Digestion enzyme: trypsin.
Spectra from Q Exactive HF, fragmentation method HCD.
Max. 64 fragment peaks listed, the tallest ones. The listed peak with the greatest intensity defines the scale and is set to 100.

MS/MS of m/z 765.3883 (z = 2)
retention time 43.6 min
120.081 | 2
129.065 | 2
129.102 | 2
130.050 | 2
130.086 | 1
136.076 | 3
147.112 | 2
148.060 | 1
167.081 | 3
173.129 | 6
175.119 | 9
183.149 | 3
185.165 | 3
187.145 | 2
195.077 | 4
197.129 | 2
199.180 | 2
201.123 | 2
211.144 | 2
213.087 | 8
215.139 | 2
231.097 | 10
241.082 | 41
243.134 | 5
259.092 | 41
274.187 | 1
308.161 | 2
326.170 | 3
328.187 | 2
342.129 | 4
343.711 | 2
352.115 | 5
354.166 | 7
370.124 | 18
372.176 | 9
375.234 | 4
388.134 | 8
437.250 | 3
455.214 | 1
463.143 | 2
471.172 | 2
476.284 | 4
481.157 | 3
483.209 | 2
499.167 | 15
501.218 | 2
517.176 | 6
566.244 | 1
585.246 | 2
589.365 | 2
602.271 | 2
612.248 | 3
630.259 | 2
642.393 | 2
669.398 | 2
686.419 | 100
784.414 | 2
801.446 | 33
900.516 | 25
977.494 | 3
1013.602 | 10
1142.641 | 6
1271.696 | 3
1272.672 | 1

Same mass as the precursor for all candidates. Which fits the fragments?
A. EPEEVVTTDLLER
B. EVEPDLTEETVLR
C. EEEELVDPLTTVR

Select C (EEEELVDPLTTVR). Ion matches (b and y): 1 for A, 2 for B and 16 for C.

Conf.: almost certain, 99%
Peak annotations: 175.12 is y1, 274.19 is y2, 375.23 is y3, 476.28 is y4, 589.37 is y5, 686.42 is y6, 343.71 is y6++, 801.45 is y7, 900.52 is y8, 1013.60 is y9, 1142.64 is y10, 1271.70 is y11, 259.09 is b2, 388.13 is b3, 517.18 is b4, 630.26 is b5, 669.40 is y6-NH3, 784.41 is y7-NH3, 241.08 is b2-H2O, 370.12 is b3-H2O, 499.17 is b4-H2O, 612.25 is b5-H2O, 231.10 is a2, 602.27 is a5, 173.13 is internal-TV-CO, 183.15 is internal-PL-CO, 187.15 is internal-LT-CO, 197.13 is internal-LT-H2O, 201.12 is internal-TV, 211.14 is internal-PL, 213.09 is internal-DP, 215.14 is internal-LT, 243.13 is internal-EL, 326.17 is internal-DPL, 328.19 is internal-LVD, 354.17 is internal-EEL-H2O, 372.18 is internal-EEL, 501.22 is internal-EEEL